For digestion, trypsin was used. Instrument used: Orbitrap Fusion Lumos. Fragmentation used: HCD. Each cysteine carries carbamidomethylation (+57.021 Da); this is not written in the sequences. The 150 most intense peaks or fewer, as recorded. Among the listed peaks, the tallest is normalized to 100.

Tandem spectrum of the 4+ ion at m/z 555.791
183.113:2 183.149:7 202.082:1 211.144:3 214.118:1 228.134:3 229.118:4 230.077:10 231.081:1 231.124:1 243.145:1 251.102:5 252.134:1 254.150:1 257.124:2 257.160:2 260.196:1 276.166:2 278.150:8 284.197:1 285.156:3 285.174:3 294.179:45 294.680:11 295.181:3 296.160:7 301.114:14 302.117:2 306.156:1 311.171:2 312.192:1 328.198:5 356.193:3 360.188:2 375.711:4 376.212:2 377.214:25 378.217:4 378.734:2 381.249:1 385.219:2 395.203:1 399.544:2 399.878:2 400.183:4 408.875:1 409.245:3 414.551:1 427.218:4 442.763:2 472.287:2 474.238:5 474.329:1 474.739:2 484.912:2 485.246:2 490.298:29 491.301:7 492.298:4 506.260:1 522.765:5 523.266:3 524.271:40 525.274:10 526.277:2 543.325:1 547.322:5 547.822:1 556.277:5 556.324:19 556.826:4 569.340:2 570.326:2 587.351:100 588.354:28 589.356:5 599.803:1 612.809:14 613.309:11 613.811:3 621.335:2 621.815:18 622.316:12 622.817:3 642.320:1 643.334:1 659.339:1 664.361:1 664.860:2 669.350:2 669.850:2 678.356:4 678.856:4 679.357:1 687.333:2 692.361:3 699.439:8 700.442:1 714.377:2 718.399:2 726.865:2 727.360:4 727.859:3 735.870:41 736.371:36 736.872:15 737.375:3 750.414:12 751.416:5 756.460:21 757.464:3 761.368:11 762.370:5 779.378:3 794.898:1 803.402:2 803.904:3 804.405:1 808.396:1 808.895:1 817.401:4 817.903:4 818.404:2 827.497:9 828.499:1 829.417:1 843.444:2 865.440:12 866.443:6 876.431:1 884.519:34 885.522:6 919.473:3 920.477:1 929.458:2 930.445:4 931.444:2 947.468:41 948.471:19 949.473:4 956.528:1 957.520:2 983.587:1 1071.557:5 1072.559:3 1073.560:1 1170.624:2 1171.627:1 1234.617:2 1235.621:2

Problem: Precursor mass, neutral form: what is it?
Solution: 2219.135 Da, calculated as (m/z − 1.00728) × 4.

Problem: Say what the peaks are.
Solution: 276.166 is y2+ +TR; 377.214 is y3+ +T; 490.298 is y4+ +L; 587.351 is y5+ +P; 294.179 is y5++; 750.414 is y6+ +Y; 375.711 is y6++; 865.440 is y7+ +D; 664.361 is y18+++; 230.077 is b2+ +ND; 301.114 is b3+ +A; 400.183 is b4+ +V; 642.320 is b6+ +NK; 779.378 is b7+ +H; 876.431 is b8+ +P; 947.468 is b9+ +A; 474.238 is b9++; 522.765 is b10++ +P; 621.815 is b12++ +PT; 678.356 is b13++ +I; 735.870 is b14++ +D; 817.401 is b15++ +Y; 360.188 is y3-NH3+; 472.287 is y4-H2O+; 569.340 is y5-H2O+; 570.326 is y5-NH3+; 285.174 is y5-H2O++; 761.368 is b7-H2O+; 929.458 is b9-H2O+; 930.445 is b9-NH3+; 612.809 is b12-H2O++; 669.350 is b13-H2O++; 726.865 is b14-H2O++; 727.360 is b14-NH3++; 808.396 is b15-H2O++; 202.082 is a2+; 919.473 is a9+; 183.149 is int(PL-CO); 211.144 is int(PL); 214.118 is int(VN); 229.118 is int(ID); 243.145 is int(NK); 278.150 is int(PPT-H2O); 296.160 is int(PPT); 306.156 is int(HPA); 312.192 is int(PTI); 409.245 is int(PPTI); 427.218 is int(PTID); 524.271 is int(PPTID); 687.333 is int(PPTIDY); 231.081 is b2+ isotope; 294.680 is y5++ isotope; 295.181 is y5++ 2nd isotope; 302.117 is b3+ isotope; 376.212 is y6++ isotope; 378.217 is y3+ isotope; 474.739 is b9++ isotope; 491.301 is y4+ isotope; 523.266 is b10++ isotope; 525.274 is int(PPTID) isotope; 526.277 is int(PPTID) 2nd isotope; 588.354 is y5+ isotope; 589.356 is y5+ 2nd isotope; 613.309 is b12-H2O++ isotope; 613.811 is b12-H2O++ 2nd isotope; 622.316 is b12++ isotope; 622.817 is b12++ 2nd isotope; 669.850 is b13-H2O++ isotope; 678.856 is b13++ isotope; 679.357 is b13++ 2nd isotope; 727.859 is b14-NH3++ isotope; 736.371 is b14++ isotope; 736.872 is b14++ 2nd isotope; 737.375 is b14++ 3rd isotope; 751.416 is y6+ isotope; 762.370 is b7-H2O+ isotope; 808.895 is b15-H2O++ isotope; 817.903 is b15++ isotope; 818.404 is b15++ 2nd isotope; 866.443 is y7+ isotope; 920.477 is a9+ isotope; 931.444 is b9-NH3+ isotope; 948.471 is b9+ isotope; 949.473 is b9+ 2nd isotope

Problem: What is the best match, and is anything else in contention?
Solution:
1. NDAVNKHPAPPTIDYPLTTR | secure, 99%
Further peaks fit a co-eluting peptide: AGVGAGPQTLIK (2+, m/z 556.33): 228.134 is b3+; 260.196 is y2+; 285.156 is b4+; 356.193 is b5+; 474.329 is y4+; 699.439 is y6+; 756.460 is y7+; 827.497 is y8+; 884.519 is y9+; 983.587 is y10+